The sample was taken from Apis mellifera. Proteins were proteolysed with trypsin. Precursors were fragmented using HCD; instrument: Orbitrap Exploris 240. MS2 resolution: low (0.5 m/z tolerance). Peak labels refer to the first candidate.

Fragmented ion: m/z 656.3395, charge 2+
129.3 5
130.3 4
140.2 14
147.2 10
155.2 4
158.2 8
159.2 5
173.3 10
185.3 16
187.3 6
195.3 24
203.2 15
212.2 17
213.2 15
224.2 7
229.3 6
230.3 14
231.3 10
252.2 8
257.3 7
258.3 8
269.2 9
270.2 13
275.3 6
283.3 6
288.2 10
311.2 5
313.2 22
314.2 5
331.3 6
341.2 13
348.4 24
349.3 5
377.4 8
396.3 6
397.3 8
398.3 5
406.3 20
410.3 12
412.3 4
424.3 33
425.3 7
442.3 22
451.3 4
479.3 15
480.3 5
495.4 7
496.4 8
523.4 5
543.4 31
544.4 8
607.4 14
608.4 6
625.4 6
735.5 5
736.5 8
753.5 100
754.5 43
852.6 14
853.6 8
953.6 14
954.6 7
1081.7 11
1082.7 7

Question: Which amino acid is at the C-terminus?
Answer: That is lysine (K).

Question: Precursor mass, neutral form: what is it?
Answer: 1310.664 Da = 2 × (m/z − 1.00728).

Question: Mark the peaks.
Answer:
m/z 147.2: y1 +K
m/z 275.3: y2 +Q
m/z 406.3: y3 +M
m/z 543.4: y4 +H
m/z 753.5: y6 +PL
m/z 377.4: y6(2+)
m/z 852.6: y7 +V
m/z 953.6: y8 +T
m/z 1081.7: y10 +GA
m/z 288.2: b3 +ETG
m/z 129.3: y1-18
m/z 257.3: y2-18
m/z 258.3: y2-17
m/z 735.5: y6-18
m/z 736.5: y6-17
m/z 270.2: b3-18
m/z 341.2: b4-18
m/z 442.3: b5-18
m/z 203.2: a2
m/z 331.3: a4
m/z 544.4: y4 M+1
m/z 754.5: y6 M+1
m/z 853.6: y7 M+1
m/z 954.6: y8 M+1
m/z 1082.7: y10 M+1

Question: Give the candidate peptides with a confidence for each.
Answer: ETGATVPLHMQK (confidence 99%)